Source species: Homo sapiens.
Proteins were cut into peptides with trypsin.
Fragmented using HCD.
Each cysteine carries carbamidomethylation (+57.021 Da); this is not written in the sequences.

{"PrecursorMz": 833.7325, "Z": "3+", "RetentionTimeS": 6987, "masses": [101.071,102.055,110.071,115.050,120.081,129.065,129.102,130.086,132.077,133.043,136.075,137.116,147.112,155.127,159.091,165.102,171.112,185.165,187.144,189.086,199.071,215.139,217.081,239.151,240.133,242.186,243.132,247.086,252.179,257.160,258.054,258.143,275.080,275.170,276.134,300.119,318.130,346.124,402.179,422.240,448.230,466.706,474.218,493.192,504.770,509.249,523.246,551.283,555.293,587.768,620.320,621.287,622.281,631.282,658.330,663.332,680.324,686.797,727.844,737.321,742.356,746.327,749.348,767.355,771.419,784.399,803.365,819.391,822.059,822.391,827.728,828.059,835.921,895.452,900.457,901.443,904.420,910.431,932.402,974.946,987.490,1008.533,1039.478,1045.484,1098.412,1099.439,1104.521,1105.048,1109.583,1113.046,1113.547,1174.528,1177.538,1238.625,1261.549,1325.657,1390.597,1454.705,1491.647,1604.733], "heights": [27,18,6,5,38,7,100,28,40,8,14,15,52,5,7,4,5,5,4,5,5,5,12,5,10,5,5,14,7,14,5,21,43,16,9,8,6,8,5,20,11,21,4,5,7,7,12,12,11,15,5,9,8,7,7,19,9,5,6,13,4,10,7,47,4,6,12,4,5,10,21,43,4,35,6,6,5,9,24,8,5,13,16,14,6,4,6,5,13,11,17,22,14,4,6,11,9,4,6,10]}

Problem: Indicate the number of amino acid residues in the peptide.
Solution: 20 residues long.

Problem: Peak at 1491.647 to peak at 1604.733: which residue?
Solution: Taking the difference yields 113.086, in agreement with leucine or isoleucine (L/I), residue mass 113.084.

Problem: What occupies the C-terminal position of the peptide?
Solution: Lysine, K.

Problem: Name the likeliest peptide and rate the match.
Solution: NCPRFQELESETLKSEEFQK (confidence 0.99)

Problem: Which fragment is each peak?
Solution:
101.071,Imm-Q
102.055,Imm-E
120.081,Imm-F
129.102,y1-18
130.086,y1-17
133.043,Imm-C(cam)
147.112,y1
187.144,int(TL-28)
189.086,int(ES-28)
199.071,int(ES-18)
215.139,int(TL)
217.081,int(ES)
242.186,int(LK)
243.132,int(EL)
247.086,a2
257.160,y2-18
258.054,b2-17
258.143,y2-17
275.080,b2
275.170,y2
276.134,int(FQ)
300.119,int(SET-18)
318.130,int(SET)
346.124,int(ESE)
402.179,b6^2
422.240,y3
448.230,y7^2
466.706,b7^2
474.218,int(KSEE)
493.192,int(SEEF)
504.770,y8^2
523.246,b8^2
551.283,y4
555.293,y9^2
587.768,b9^2
622.281,b10-18^2
631.282,b10^2
658.330,int(PRFQE)
663.332,y11^2
680.324,y5
686.797,b11-18^2
727.844,y12^2
737.321,b12-18^2
746.327,b12^2
749.348,y6-18
767.355,y6
784.399,y13^2
803.365,b6
827.728,precursor-18^3
828.059,precursor-17^3
895.452,y7
910.431,b15^2
932.402,b7
974.946,b16^2
1008.533,y8
1039.478,b17^2
1045.484,b8
1109.583,y9
1113.046,y18^2
1113.547,y18^2 13C
1174.528,b9
1238.625,y10
1261.549,b10
1325.657,y11
1390.597,b11
1454.705,y12
1491.647,b12
1604.733,b13